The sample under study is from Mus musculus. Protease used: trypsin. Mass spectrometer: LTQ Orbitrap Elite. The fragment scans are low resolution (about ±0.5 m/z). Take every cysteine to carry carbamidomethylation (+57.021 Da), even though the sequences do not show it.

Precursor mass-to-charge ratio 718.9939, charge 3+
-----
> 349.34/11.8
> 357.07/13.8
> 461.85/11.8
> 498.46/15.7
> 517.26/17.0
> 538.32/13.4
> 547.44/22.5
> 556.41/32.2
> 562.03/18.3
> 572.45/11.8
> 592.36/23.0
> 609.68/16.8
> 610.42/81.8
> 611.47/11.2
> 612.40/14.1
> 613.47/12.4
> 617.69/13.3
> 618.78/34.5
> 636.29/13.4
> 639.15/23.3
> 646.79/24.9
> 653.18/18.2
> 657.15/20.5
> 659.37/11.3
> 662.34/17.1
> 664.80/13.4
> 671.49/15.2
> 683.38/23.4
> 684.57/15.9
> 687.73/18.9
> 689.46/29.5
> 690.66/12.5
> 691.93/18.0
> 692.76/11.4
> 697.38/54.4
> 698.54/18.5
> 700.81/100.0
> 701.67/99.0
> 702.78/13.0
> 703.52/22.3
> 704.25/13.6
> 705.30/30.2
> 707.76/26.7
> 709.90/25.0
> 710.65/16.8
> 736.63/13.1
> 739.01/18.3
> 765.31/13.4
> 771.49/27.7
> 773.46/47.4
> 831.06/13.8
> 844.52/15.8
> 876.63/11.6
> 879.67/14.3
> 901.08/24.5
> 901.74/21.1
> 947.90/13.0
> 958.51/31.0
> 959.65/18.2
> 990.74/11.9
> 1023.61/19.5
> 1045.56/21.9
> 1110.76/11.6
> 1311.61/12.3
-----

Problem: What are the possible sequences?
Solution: SSTRGSLGGGYSSGGFSGGSFSR, 90%

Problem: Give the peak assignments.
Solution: y(6) (610.42); y(7) (697.38); y(7)(2+) (349.34); y(8) (844.52); y(10) (958.51); y(11) (1045.56); y(15)(2+) (705.30); b(7) (689.46); b(11) (1023.61); b(15) (1311.61); b(17)(2+) (773.46); y(6)-18 (592.36); b(14)-18(2+) (618.78); y(6)+i (611.47); y(7)+i (698.54); y(10)+i (959.65)

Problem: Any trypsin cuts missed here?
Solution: Missed sites: 1, after R4.